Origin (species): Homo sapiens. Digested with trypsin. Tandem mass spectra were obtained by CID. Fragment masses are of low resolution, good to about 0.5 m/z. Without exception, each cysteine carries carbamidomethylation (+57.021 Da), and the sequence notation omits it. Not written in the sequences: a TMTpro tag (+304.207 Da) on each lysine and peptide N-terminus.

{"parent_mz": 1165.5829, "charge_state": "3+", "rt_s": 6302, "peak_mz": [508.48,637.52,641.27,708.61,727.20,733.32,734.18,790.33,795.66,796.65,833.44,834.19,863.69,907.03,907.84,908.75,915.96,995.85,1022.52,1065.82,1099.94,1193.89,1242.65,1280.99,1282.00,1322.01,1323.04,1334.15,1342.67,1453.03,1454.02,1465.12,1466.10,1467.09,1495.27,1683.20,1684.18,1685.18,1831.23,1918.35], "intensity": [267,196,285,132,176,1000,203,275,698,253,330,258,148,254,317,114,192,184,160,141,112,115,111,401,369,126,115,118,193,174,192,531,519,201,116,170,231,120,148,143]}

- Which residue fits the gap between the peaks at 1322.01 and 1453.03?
  A difference of 131.02 is observed; it matches methionine (M), residue mass 131.04.

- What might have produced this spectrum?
  LWTSASDQQMTEFSNPSPSTSISAEGK [99%]

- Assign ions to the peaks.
  - y12^2, 733.32
- y5, 795.66
- y12, 1465.12
- y12 13C, 1466.10
- y10, 1280.99
- y10 13C, 1282.00
- y14^2, 833.44
- y10^2, 641.27
- y13^2, 790.33
- y2, 508.48
- y5 13C, 796.65
- y3, 637.52
- b10 13C, 1454.02
- y7, 995.85
- b10^2, 727.20
- b10, 1453.03
- b12, 1683.20
- b5, 863.69
- b7, 1065.82
- y4, 708.61
- b9, 1322.01
- b8, 1193.89
- b9 13C, 1323.04

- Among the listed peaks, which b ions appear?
  b5, b7, b8, b9, b10 and b12.

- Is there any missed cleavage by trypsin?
  None present.

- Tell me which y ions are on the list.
  y2, y3, y4, y5, y7, y10, y12, y13 and y14.

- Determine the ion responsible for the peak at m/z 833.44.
  That's y14^2 at m/z 833.44, in other words the last 14 residues (SNPSPSTSISAEGK), charge 2+.